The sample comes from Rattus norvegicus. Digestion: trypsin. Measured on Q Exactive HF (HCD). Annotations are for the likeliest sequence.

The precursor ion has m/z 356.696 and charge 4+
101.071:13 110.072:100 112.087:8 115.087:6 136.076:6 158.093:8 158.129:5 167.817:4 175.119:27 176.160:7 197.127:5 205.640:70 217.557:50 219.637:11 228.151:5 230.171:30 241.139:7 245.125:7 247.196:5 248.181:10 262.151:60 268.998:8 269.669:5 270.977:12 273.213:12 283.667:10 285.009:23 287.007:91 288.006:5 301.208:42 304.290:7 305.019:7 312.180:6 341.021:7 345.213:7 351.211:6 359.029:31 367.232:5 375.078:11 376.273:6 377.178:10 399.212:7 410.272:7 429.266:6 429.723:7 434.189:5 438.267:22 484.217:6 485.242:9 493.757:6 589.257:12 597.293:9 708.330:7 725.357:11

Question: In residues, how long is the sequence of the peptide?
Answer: 10 residues in total.

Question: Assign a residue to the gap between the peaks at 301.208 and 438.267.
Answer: Peak-to-peak difference 137.059; matches histidine (H), residue mass 137.059.

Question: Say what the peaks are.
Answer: 175.12 y1 +R, 262.15 y2 +S, 377.18 y3 +D, 589.26 y5 +PN[+0.9840], 429.72 y7 2+ +LR, 493.76 y8 2+ +Q, 301.21 b1 +[+229.1629]-A, 438.27 b2 +H, 219.64 b2 2+, 283.67 b3 2+ +Q, 158.09 y1-NH3, 245.13 y2-NH3, 485.24 y8-NH3 2+, 273.21 a1, 410.27 a2, 484.22 int RPN[+0.9840]D, 101.07 imm. Q, 110.07 imm. H, 112.09 imm. R-NH3, 230.17 whole tag

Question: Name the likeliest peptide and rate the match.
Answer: [+229.1629]-AHQLRPN[+0.9840]DSR
Assignment confidence: probable

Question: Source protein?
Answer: Cell division cycle 23 (Cdc23, A0A8I6AB31), residues 425 to 434.